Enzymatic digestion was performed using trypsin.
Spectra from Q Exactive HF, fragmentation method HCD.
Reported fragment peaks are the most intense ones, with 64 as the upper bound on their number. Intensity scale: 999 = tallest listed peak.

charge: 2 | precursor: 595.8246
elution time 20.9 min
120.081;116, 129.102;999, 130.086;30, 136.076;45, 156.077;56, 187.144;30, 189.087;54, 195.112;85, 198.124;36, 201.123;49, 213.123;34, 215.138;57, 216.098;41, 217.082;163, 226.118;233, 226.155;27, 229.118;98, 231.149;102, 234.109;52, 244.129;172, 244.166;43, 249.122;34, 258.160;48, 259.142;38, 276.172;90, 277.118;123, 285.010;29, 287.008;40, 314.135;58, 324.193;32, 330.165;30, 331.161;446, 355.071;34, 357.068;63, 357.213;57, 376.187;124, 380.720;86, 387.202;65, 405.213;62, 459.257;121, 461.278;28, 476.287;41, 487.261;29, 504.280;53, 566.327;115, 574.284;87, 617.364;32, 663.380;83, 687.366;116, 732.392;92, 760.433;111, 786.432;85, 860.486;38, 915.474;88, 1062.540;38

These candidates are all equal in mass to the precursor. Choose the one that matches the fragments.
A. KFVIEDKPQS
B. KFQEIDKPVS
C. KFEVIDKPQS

Final answer: C, KFEVIDKPQS.

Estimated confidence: firm
Identified fragments: {"120.081": "immonium F", "216.098": "y(2)-H2O", "217.082": "y(2)-NH3", "234.109": "y(2)", "258.160": "b(2)-H2O", "259.142": "b(2)-NH3", "276.172": "b(2)", "314.135": "y(3)-NH3", "331.161": "y(3)", "357.213": "int. IDK", "376.187": "int. FEV", "387.202": "b(3)-H2O", "405.213": "b(3)", "459.257": "y(4)", "476.287": "a(4)", "487.261": "b(4)-NH3", "504.280": "b(4)", "574.284": "y(5)", "617.364": "b(5)", "687.366": "y(6)", "732.392": "b(6)", "786.432": "y(7)", "860.486": "b(7)", "915.474": "y(8)", "1062.540": "y(9)"}